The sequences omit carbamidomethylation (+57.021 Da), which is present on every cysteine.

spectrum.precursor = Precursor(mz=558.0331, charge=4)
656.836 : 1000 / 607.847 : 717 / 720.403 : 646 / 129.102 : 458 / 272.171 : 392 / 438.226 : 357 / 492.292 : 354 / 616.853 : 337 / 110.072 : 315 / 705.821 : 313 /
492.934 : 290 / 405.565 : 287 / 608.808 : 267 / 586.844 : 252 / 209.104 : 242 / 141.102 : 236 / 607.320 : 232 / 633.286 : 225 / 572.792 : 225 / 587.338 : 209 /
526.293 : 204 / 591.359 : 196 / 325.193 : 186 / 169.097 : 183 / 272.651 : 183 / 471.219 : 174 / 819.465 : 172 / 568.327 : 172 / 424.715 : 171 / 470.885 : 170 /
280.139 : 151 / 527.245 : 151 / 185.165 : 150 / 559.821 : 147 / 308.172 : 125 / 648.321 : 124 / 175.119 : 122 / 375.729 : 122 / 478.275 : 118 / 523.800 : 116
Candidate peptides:
- IVAHAVEVPAVQS(+79.97)PRRS(+79.97)PR - 99%
Formula: C90H155N31O31P2
Monoisotopic mass: 2228.0981 Da
Bonds covered: 8 of 18
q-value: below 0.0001
Organism: Homo sapiens
Observed mass: 2228.103 Da
Order not shown by the fragments: I1-A5, P9-Q12, P14-S17
Ion assignments: 175.119 [y1] | 272.171 [y2] | 424.715 [y6^2+] | 705.821 [y11^2+] | 470.885 [y11^3+] | 492.292 [b5] | 591.359 [b6] | 720.403 [b7] | 819.465 [b8] | 607.847 [b12^2+] | 375.729 [y6-H3PO4^2+] | 572.792 [y9-H3PO4^2+] | 656.836 [y11-H3PO4^2+] | 185.165 [a2] | 141.102 [int PA-CO] | 169.097 [int PA] | 209.104 [int AH] | 280.139 [int AHA] | 308.172 [int VAH] | 110.072 [imm. H] | 471.219 [y11^3+ isotope]

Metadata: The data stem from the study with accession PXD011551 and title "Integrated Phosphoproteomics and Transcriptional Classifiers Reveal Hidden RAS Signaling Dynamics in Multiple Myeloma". Organism of origin: Homo sapiens. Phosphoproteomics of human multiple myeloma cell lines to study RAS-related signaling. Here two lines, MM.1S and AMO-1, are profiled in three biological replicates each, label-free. Proteins were proteolysed with trypsin. The instrument in this experiment was Q Exactive Plus; ions were fragmented by HCD.